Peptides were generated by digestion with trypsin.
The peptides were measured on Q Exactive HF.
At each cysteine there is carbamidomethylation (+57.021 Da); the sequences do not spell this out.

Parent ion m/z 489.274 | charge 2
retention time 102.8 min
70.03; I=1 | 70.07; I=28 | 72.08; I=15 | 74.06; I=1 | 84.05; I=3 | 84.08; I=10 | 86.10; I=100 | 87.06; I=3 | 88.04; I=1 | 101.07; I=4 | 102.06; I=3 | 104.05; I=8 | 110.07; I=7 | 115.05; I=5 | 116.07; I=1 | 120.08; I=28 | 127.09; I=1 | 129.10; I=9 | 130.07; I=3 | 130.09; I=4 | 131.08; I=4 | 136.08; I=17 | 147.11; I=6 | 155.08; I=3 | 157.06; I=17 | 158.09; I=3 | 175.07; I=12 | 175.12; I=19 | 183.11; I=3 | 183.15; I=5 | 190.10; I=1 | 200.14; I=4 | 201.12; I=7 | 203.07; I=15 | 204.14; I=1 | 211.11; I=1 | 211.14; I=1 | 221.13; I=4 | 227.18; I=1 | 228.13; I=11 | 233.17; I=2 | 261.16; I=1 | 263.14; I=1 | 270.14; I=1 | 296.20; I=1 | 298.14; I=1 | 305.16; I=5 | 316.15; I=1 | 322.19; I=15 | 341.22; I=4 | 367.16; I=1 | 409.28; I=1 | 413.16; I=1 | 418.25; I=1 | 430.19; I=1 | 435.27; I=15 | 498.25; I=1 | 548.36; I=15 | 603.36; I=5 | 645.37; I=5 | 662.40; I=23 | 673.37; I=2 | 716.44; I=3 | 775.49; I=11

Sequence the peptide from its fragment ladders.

The precursor, m/z 489.274 with charge state 2+, has neutral mass 976.533 Da.

Reading from the C-terminal end, the y series starts at water plus a proton (19.018):
y1 175.12: +156.10 = R
y2 322.19: +147.07 = F
y3 435.27: +113.08 = L/I
y4 548.36: +113.09 = L/I
y5 662.40: +114.04 = N
y6 775.49: +113.09 = L/I
Taking the last y ion from MH+ leaves 202.05 = a gap consistent with D + S

For the b series, read from the N-terminus and start from a proton (1.007):
b2 203.07: +202.06 = a gap consistent with A + M, or D + S
b3 316.15: +113.08 = L/I
b4 430.19: +114.04 = N

What the steps support is {202.06}LNLLFR; they leave the rest open. Read L as L or I.

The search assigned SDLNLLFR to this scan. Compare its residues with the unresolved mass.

- SD: calculated 202.059, observed 202.06
Peptide mass: 976.534 Da (calculated).

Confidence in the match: very high, 99%
Peak labels:
86.10,immonium L/I
87.06,immonium N
88.04,immonium D
120.08,immonium F
158.09,y1-NH3
175.07,a2
175.12,y1
200.14,internal LN-CO
203.07,b2
227.18,internal LL
228.13,internal LN
233.17,internal LF-CO
261.16,internal LF
298.14,b3-H2O
305.16,y2-NH3
316.15,b3
322.19,y2
341.22,internal LNL
413.16,b4-NH3
418.25,y3-NH3
430.19,b4
435.27,y3
548.36,y4
645.37,y5-NH3
662.40,y5
775.49,y6